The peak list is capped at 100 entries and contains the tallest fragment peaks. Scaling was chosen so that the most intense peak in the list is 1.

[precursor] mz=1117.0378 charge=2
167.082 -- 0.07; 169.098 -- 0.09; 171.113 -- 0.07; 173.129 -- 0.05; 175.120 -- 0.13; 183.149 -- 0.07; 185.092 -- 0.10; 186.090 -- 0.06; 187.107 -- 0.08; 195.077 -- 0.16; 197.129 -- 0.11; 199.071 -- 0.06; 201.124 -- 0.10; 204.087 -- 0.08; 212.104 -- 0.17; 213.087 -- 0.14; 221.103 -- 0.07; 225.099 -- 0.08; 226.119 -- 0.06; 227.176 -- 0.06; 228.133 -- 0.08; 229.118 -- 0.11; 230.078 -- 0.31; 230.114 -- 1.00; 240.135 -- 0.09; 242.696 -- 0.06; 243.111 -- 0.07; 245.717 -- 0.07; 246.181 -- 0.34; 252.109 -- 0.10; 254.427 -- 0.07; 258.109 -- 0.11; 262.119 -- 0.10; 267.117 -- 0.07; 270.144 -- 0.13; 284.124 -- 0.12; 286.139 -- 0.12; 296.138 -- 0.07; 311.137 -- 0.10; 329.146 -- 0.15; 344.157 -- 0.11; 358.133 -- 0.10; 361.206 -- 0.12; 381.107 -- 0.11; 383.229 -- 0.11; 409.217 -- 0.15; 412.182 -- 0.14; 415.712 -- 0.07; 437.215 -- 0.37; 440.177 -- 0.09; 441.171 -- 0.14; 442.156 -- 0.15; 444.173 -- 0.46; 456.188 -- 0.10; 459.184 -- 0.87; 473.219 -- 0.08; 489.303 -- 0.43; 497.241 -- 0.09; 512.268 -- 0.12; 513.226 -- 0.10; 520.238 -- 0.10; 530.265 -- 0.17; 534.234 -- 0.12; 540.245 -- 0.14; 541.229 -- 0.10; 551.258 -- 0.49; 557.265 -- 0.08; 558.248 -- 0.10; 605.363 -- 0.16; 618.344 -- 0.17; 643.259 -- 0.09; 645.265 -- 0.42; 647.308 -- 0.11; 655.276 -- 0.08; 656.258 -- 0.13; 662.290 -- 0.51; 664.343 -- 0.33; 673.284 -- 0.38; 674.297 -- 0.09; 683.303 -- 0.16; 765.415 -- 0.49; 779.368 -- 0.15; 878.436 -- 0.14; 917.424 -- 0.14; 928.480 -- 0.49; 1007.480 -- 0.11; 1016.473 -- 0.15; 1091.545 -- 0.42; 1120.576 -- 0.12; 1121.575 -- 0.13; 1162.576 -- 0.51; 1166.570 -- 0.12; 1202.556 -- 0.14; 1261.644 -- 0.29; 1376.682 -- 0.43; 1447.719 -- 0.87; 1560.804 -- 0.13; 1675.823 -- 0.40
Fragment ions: 171.113 is int(VA), 201.124 is int(DI-CO), 212.104 is b2-H2O, 213.087 is b2-NH3, 229.118 is int(DI), 230.078 is int(ND), 230.114 is b2, 243.111 is int(QN), 246.181 is y2, 286.139 is int(ADV), 311.137 is int(YF), 329.146 is int(NDV), 344.157 is b3, 358.133 is int(QND), 361.206 is y3, 441.171 is b4-H2O, 442.156 is b4-NH3, 444.173 is int(NDVD), 459.184 is b4, 489.303 is y4, 497.241 is int(VAYY), 520.238 is int(FEKD), 540.245 is b5-H2O, 541.229 is b5-NH3, 558.248 is b5, 618.344 is y5, 655.276 is b6-H2O, 656.258 is b6-NH3, 673.284 is b6, 765.415 is y6, 928.480 is y7, 1091.545 is y8, 1162.576 is y9, 1261.644 is y10, 1376.682 is y11, 1447.719 is y12, 1560.804 is y13, 1675.823 is y14
Sequence: TQNDVDIADVAYYFEKDVK - 99%
PTMs: none
Elemental formula: C100H149N23O35
Calculated mass: 2232.0586 Da
Share of listed intensity explained: 57%
Bonds covered: 16 of 18
Protein: Epithelial cell adhesion molecule (EPCAM, P16422)
Organism: Homo sapiens
Measured neutral mass: 2232.061 Da

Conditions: The analysed material came from Homo sapiens. Experimental condition: material: colon mucosa biopsy; clinical group: rheumatoid arthritis, gastrointestinal healthy; method: label-free LC-MS/MS, Q Exactive Plus, positive DDA. The digesting enzyme was trypsin. Peptides were fragmented with HCD.